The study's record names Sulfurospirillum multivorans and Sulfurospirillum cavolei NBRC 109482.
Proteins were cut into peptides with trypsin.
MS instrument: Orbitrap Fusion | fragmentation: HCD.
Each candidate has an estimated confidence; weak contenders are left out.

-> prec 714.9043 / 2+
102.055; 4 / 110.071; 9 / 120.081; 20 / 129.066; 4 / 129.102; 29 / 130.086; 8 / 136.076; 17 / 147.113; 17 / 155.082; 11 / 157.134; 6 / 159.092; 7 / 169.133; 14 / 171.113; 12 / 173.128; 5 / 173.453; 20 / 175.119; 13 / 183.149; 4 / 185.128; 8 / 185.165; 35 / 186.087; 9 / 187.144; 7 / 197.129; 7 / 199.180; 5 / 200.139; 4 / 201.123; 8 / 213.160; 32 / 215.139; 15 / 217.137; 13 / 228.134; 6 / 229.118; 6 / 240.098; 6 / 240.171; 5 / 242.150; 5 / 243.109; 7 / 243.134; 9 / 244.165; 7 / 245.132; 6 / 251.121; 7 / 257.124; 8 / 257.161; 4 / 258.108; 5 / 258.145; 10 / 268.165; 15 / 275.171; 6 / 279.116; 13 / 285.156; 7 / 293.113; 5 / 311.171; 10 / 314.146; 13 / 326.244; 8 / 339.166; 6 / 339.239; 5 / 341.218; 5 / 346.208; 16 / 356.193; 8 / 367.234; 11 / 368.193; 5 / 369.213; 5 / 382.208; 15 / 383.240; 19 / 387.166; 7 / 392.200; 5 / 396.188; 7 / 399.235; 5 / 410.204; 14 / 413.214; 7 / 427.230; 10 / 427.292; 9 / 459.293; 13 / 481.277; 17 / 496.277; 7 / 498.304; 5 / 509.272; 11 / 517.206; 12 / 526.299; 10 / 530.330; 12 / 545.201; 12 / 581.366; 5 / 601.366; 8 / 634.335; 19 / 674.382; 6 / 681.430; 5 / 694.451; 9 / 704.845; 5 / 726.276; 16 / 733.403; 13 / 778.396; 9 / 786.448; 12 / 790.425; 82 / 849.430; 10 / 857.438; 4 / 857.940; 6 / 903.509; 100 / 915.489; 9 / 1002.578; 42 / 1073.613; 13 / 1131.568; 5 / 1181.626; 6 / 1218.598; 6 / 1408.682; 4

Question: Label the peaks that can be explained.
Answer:
y(9) 903.51
y(8) 790.43
y(10) 1002.58
y(6) 634.34
b(5)-NH3 410.20
y(11) 1073.61
y(7) 733.40
internal GANA 314.15
y(1) 175.12
b(2) 171.11
b(6)-NH3 509.27
b(5) 427.23
b(6) 526.30
internal ANA 257.12
b(4) 356.19
internal GAN 243.11
internal NAV 285.16
b(4)-NH3 339.17
b(3) 242.15
y(4)-NH3 399.24
a(6) 498.30
internal AVLG 341.22

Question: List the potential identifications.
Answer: LGANAVLGVSMAVAR
Confidence in the match: 99%

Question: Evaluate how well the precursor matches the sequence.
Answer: Against the calculated m/z of 714.9032, the error is +1.5 ppm.

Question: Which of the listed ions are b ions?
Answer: b2, b3, b4, b5 and b6.

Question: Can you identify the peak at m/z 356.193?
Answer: The peak at m/z 356.193 comes from b(4), that is, the first 4 residues (LGAN), charge 1+.

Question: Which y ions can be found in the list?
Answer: y1, y6, y7, y8, y9, y10 and y11.